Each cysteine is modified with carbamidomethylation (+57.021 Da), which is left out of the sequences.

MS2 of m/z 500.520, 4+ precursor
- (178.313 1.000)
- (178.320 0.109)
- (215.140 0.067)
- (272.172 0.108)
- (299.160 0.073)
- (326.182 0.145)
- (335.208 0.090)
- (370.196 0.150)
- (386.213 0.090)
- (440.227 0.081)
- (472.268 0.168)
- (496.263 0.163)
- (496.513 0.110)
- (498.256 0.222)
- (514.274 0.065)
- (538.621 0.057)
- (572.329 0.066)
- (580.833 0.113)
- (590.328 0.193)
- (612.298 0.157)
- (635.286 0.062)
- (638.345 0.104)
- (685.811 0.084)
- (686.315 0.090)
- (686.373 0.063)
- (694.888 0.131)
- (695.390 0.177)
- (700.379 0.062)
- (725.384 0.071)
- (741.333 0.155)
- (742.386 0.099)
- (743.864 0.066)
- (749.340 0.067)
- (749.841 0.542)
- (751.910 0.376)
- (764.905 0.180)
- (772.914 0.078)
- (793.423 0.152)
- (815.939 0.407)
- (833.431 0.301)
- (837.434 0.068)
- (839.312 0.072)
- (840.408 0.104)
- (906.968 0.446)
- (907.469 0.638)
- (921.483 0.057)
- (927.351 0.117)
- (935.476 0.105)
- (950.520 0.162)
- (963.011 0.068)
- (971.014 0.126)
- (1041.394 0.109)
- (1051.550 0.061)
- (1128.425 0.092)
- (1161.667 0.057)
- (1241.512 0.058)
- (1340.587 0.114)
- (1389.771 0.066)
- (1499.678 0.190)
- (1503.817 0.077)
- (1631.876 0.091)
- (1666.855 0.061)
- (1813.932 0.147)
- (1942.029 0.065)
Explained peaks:
* 272.17 = y2 +PR
* 386.21 = y3 +N
* 514.27 = y4 +Q
* 590.33 = y10^2
* 772.91 = y13^2 +EVH
* 370.20 = z3 +NPR
* 498.26 = z4 +Q
* 612.30 = z5 +N
* 725.38 = z6 +I
* 840.41 = z7 +D
* 764.91 = z13^2
* 833.43 = z14^2 +H
* 906.97 = z15^2 +F
* 935.48 = z16^2 +G
* 686.37 = b12^2
* 538.62 = b14^3 +NQ
* 335.21 = c3 +LGF
* 472.27 = c4 +H
* 700.38 = c6 +EV
* 837.43 = c7 +H
* 950.52 = c8 +I
* 580.83 = c10^2 +LP
* 638.35 = c11^2 +D
* 694.89 = c12^2 +I
* 751.91 = c13^2 +N
* 815.94 = c14^2 +Q
* 921.48 = c16^2 +NP
* 1051.55 = z9+H
* 1813.93 = z15+H
* 496.26 = prec-NH3^4
* 496.51 = prec-NH3^4 isotope
* 695.39 = c12^2 isotope
* 907.47 = z15^2 isotope
Best match: LGFHEVHILPDINQNPR (confidence 0.99)
Chemical formula: C90H139N27O25
Calculated monoisotopic mass: 1998.0435 Da
Share of listed intensity explained: 56%
Source protein: Solute carrier family 12 member 3 (SLC12A3, P55017)
Observed mass: 1998.051 Da

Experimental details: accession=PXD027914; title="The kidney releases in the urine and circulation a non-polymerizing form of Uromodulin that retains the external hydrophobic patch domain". The material is from Homo sapiens. Experimental condition: method: Orbitrap Fusion Lumos, trypsin digest, EThcD. Cleaved with trypsin. These are EThcD spectra.